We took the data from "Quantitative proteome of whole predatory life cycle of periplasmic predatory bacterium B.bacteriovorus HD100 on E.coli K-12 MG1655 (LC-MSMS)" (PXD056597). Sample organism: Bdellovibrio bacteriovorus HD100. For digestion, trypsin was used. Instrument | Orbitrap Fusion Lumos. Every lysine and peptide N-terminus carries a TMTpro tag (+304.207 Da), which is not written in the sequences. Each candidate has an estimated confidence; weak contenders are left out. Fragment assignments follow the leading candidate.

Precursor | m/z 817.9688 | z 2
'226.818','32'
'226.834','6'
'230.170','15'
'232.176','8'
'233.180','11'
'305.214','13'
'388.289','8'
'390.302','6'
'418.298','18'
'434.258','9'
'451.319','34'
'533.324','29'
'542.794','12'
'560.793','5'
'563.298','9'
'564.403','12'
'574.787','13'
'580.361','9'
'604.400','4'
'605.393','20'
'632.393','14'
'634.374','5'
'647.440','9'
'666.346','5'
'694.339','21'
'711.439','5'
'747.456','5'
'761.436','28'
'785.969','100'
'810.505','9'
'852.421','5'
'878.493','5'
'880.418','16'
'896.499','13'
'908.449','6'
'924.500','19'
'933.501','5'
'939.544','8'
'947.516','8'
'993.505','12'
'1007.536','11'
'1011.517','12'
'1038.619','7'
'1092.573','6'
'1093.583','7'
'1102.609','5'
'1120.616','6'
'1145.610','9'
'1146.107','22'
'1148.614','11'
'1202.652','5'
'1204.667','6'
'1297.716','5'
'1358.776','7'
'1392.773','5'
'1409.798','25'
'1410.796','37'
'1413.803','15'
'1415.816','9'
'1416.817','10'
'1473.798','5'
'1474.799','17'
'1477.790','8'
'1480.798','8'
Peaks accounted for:
305.21 tag ion
390.30 a1
418.30 b1
451.32 y1
533.32 b2
564.40 y2
604.40 a3
632.39 b3
647.44 y3-CH4SO
711.44 y3
761.44 b4
785.97 parent-CH4SO^2
810.51 y4-CH4SO
896.50 a5
924.50 b5
939.54 y5-CH4SO
1007.54 b6-CH4SO
1038.62 y6-CH4SO
1102.61 y6
1120.62 b7-CH4SO
Top hit: LDVEYM[Oxidation]IK (0.99)
Modified residues: oxidation on M6
Molecular formula: C62[13C]14H125N11[15N]4O21S
Precursor error: -1.0 ppm
Matched intensity: 42%
Precursor neutral mass: 1633.923 Da
Residues the ladder does not order: none